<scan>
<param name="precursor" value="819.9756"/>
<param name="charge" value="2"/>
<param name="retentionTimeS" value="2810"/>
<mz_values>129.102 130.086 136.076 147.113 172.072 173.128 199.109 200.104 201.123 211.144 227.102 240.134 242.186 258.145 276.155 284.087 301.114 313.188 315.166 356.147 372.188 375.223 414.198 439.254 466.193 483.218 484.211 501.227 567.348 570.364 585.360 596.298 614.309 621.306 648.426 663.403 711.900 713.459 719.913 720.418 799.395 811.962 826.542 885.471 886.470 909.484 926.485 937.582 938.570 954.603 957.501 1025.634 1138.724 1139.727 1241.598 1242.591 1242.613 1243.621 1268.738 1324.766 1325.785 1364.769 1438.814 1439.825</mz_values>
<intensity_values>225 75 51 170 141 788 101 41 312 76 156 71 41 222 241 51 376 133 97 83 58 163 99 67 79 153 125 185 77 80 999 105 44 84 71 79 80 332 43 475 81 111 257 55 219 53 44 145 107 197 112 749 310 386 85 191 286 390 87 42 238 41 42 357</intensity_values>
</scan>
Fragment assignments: 147.113 is y1, 276.155 is y2, 375.223 is y3, 585.360 is y5, 713.459 is y6, 826.542 is y7, 954.603 is y8, 1025.634 is y9, 1138.724 is y10, 1324.766 is y12, 1438.814 is y13, 719.913 is y13++, 201.123 is b2, 315.166 is b3, 372.188 is b4, 501.227 is b5, 614.309 is b6, 926.485 is b9, 129.102 is y1-H2O, 130.086 is y1-NH3, 258.145 is y2-H2O, 567.348 is y5-H2O, 937.582 is y8-NH3, 483.218 is b5-H2O, 484.211 is b5-NH3, 596.298 is b6-H2O, 909.484 is b9-NH3, 173.128 is a2, 172.072 is int(NG), 200.104 is int(AQ), 211.144 is int(PL), 242.186 is int(LK), 301.114 is int(NGE), 313.188 is int(IAQ), 414.198 is int(NGEI), 439.254 is int(PLVE), 1139.727 is y10 isotope
Best hit: TVNGEIAQLKPLVEK
Reliability: 0.99
Modifications: none; Error: +0.9 ppm; Backbone bonds with an ion: 12 of 14; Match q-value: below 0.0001; Taxon: Sordaria macrospora; Order not fixed by the main ion series: T1-V2, P11-L12

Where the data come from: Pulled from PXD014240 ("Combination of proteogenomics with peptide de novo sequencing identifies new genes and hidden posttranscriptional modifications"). Sample origin: Sordaria macrospora. Protein digestion was performed with trypsin.